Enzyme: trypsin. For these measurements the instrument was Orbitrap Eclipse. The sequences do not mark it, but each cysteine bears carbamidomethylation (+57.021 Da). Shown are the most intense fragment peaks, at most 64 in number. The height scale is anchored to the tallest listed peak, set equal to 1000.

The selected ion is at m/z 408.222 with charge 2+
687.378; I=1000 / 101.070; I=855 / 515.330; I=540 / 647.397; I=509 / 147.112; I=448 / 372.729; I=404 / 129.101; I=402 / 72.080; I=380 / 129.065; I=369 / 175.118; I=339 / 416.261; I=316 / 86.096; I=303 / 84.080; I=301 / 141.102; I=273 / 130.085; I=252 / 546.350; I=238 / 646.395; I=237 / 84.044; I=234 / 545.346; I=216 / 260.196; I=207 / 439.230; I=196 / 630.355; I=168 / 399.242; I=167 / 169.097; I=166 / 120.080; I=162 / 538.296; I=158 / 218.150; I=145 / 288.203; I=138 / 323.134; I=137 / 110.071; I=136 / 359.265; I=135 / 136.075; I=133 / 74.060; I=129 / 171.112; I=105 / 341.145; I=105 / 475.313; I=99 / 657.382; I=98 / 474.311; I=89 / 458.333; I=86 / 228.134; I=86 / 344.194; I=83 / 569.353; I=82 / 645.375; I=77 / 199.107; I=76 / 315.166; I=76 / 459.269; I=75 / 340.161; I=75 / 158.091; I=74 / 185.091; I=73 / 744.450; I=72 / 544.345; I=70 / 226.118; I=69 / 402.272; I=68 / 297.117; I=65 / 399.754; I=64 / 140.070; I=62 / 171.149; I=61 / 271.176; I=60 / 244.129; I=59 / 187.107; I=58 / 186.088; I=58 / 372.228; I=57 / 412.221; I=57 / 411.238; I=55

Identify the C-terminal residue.
It is arginine (R).

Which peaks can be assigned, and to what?
y1 +R 175.118, y2 +L 288.203, y3 +Q 416.261, y4 +V 515.330, y5 +D 630.355, y6 +G 687.378, y6 2+ 344.194, b2 +GA 129.065, b3 +G 186.088, y2-NH3 271.176, a2 101.070, a3 158.091, int(VQ) 228.134, immonium V 72.080, immonium Q-NH3 84.044, immonium L/I 86.096

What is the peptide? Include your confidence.
GAGDVQLR
Estimated confidence: 99%

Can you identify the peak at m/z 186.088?
It is b3 at m/z 186.088: the first 3 residues (GAG), charge 1+.